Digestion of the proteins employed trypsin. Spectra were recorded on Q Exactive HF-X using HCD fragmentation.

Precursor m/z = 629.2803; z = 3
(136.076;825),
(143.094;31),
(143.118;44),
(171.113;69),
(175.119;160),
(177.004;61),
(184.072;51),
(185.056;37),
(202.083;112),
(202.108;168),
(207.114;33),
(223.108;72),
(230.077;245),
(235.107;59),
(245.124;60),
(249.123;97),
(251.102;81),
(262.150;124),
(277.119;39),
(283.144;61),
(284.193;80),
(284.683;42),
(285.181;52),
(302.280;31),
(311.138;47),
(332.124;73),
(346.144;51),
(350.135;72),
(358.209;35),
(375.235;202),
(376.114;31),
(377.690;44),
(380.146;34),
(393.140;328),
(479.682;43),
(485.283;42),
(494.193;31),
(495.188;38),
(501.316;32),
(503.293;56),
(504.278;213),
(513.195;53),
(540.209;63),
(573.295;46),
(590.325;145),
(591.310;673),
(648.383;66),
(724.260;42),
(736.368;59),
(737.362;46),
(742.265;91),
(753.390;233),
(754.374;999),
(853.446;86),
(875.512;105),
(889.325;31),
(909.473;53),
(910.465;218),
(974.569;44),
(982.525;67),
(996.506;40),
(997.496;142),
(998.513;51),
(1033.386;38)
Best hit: NDYFSDFSGVYSQ(deam)ISR [95%]
Mods: deamidation on Q13
Calculated mass: 1884.8166 Da
Precursor error: +1.3 ppm
Explained intensity: 73%
Cleavages seen: 13 of 15
Precursor neutral mass: 1884.819 Da
Residues the ladder does not order: N1-D2, S5-D6
Ion assignments:
754.374  y6
136.076  immonium Y
591.310  y5
393.140  b3
230.077  b2
910.465  y8
504.278  y4
375.235  y3
175.119  y1
997.496  y9
262.150  y2
202.083  a2
742.265  b6
853.446  y7
251.102  int YS
332.124  int FSD-H2O
350.135  int FSD
223.108  int YS-CO
540.209  b4
283.144  int YF-CO
245.124  y2-NH3
235.107  int FS
736.368  y6-H2O
513.195  int DYFS
311.138  int YF
573.295  y5-H2O
377.690  y6^2
724.260  b6-H2O
1033.386  b9
358.209  y3-NH3
380.146  int YSQ(deam)
207.114  int FS-CO
376.114  b3-NH3